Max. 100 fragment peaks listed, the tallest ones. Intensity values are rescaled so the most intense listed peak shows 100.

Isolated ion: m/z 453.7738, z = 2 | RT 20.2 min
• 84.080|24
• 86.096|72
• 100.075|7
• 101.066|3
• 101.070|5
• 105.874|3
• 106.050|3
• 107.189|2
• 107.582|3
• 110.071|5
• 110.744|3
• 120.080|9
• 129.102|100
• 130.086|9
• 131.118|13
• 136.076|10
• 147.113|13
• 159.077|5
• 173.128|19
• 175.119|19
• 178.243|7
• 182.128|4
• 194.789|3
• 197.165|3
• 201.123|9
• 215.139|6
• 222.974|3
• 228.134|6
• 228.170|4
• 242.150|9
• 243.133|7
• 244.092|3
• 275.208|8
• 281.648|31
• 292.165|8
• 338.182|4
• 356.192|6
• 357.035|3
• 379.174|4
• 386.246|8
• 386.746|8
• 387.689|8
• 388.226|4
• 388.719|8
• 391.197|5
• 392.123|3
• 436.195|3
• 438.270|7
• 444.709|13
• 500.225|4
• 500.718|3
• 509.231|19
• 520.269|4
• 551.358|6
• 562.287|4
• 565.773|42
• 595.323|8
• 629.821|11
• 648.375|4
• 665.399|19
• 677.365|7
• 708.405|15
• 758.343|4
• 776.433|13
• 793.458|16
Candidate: IQNLYKK [99%]
Chemical formula: C42H71N11O11
Calculated mass: 905.5335 Da
Precursor error: -0.4 ppm
Fragment assignments:
84.080 → immonium K-NH3
86.096 → immonium L/I
101.070 → immonium Q
129.102 → y1-H2O
130.086 → y1-NH3
136.076 → immonium Y
147.113 → y1
242.150 → b2
275.208 → y2
338.182 → b3-H2O
356.192 → b3
388.719 → y6-NH3 2+
391.197 → internal-NLY
438.270 → y3
551.358 → y4
648.375 → y5-NH3
665.399 → y5
776.433 → y6-NH3
793.458 → y6

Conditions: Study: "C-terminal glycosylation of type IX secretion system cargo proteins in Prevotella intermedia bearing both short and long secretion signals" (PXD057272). The origin of the sample is Prevotella intermedia ATCC 25611 = DSM 20706. Recorded for this sample: strain: ATCC 25611; medium: brain-heart infusion and tryptic soy broth with hemin, vitamin K and cysteine; time: 24 h growth. Enzyme used for proteolysis: trypsin. The measurements were made on Orbitrap Fusion Lumos.